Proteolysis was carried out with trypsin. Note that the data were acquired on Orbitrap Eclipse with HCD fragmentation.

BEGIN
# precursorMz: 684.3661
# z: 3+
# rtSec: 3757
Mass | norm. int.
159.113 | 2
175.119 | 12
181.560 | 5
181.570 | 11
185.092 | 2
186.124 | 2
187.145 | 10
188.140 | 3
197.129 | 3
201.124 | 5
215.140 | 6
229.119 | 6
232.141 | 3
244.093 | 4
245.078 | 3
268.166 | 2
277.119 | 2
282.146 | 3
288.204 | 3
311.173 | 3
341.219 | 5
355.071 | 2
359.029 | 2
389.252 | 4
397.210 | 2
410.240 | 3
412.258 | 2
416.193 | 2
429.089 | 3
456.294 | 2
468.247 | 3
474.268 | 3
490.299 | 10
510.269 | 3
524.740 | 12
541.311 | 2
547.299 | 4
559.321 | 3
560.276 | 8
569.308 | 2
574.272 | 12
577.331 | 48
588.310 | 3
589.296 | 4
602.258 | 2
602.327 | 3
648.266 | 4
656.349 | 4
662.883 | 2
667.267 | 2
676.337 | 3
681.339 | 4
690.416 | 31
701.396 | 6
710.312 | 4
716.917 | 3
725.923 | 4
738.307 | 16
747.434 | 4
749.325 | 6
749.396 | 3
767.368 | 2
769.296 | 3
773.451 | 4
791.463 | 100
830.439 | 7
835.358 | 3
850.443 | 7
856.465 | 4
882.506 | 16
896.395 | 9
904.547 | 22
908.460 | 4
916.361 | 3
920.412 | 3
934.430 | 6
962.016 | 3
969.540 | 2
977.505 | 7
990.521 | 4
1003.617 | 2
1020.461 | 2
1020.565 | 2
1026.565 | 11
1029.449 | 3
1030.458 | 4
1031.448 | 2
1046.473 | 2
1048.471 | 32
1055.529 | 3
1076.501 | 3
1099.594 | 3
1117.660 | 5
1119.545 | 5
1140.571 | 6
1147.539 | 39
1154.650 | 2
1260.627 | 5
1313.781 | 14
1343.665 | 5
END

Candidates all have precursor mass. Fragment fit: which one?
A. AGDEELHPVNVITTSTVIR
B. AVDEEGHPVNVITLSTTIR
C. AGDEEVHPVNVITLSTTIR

(C)
b and y ions that find a matching peak: 5 for A, 22 for B and 24 for C.

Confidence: secure
Fragment matches: 175.119 = y_1 +R; 288.204 = y_2 +I; 389.252 = y_3 +T; 490.299 = y_4 +T; 577.331 = y_5 +S; 690.416 = y_6 +L; 791.463 = y_7 +T; 904.547 = y_8 +I; 1003.617 = y_9 +V; 1117.660 = y_10 +N; 1313.781 = y_12 +PV; 725.923 = y_13(2+) +H; 962.016 = y_17(2+); 990.521 = y_18(2+) +G; 244.093 = b_3 +AGD; 738.307 = b_7; 835.358 = b_8 +P; 934.430 = b_9 +V; 1048.471 = b_10 +N; 524.740 = b_10(2+); 1147.539 = b_11 +V; 574.272 = b_11(2+); 1260.627 = b_12 +I; 681.339 = b_13(2+) +T; 186.124 = y_3-H2O(2+); 559.321 = y_5-H2O; 773.451 = y_7-H2O; 716.917 = y_13-H2O(2+); 1030.458 = b_10-H2O; 1031.448 = b_10-NH3; 1343.665 = b_13-H2O; 710.312 = a_7; 1119.545 = a_11; 187.145 = internal-IT-CO; 197.129 = internal-PV; 201.124 = internal-LS; 215.140 = internal-IT; 245.078 = internal-DE; 311.173 = internal-PVN; 410.240 = internal-PVNV
Probable second peptide in the scan: EVYFELNGELR (2+, m/z 684.85): 229.119 = b_2; 474.268 = y_4; 588.310 = y_5; 701.396 = y_6; 830.439 = y_7; 977.505 = y_8; 1140.571 = y_9